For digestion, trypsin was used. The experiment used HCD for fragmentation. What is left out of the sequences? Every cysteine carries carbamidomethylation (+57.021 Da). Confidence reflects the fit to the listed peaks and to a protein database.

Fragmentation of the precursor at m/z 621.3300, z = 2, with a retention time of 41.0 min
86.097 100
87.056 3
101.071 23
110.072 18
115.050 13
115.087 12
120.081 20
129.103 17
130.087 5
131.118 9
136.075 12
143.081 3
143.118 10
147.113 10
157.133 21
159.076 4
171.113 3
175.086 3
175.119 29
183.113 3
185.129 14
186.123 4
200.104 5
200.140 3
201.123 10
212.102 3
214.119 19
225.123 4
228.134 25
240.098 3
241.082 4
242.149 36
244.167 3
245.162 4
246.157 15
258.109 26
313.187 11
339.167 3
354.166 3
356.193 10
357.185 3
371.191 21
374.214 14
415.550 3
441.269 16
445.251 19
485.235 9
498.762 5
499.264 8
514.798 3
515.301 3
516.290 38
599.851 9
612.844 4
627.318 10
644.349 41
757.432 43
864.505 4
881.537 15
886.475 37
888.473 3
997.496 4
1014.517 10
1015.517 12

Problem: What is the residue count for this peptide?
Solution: Residues: 11.

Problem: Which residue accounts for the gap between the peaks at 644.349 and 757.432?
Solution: The residue matching the gap of 113.083 is leucine or isoleucine (L/I), residue mass 113.084.

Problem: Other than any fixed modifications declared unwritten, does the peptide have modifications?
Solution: Reportable modification: yes; carbamylation on the N-terminus.

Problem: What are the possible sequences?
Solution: (carb)-ALQELQAAQAR (90%)

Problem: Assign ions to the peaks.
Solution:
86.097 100 immonium L/I
87.056 3 a1
101.071 23 immonium Q
110.072 18 unknown
115.050 13 b1
115.087 12 AA-CO internal
120.081 20 unknown
129.103 17 unknown
130.087 5 unknown
131.118 9 unknown
136.075 12 unknown
143.081 3 AA internal
143.118 10 unknown
147.113 10 unknown
157.133 21 unknown
159.076 4 unknown
171.113 3 unknown
175.086 3 unknown
175.119 29 y1
183.113 3 unknown
185.129 14 unknown
186.123 4 unknown
200.104 5 QA internal
200.140 3 a2
201.123 10 unknown
212.102 3 unknown
214.119 19 unknown
225.123 4 unknown
228.134 25 b2
240.098 3 QE-H2O internal
241.082 4 unknown
242.149 36 LQ internal
244.167 3 unknown
245.162 4 unknown
246.157 15 y2
258.109 26 QE internal
313.187 11 LQA internal
339.167 3 b3-NH3
354.166 3 unknown
356.193 10 b3
357.185 3 y3-NH3
371.191 21 LQE internal
374.214 14 y3
415.550 3 unknown
441.269 16 unknown
445.251 19 y4
485.235 9 b4
498.762 5 y9-H2O^2+
499.264 8 y5-NH3
514.798 3 unknown
515.301 3 unknown
516.290 38 y5
599.851 9 unknown
612.844 4 unknown
627.318 10 y6-NH3
644.349 41 y6
757.432 43 y7
864.505 4 unknown
881.537 15 unknown
886.475 37 y8
888.473 3 unknown
997.496 4 unknown
1014.517 10 unknown
1015.517 12 unknown

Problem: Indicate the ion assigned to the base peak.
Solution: m/z 86.097 corresponds to immonium L/I, i.e. the immonium ion of leucine or isoleucine.

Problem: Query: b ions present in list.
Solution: b1, b2, b3 and b4.

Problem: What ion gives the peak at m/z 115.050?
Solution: m/z 115.050: b1, the first residue (A), charge 1+.

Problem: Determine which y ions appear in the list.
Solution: y1, y2, y3, y4, y5, y6, y7 and y8.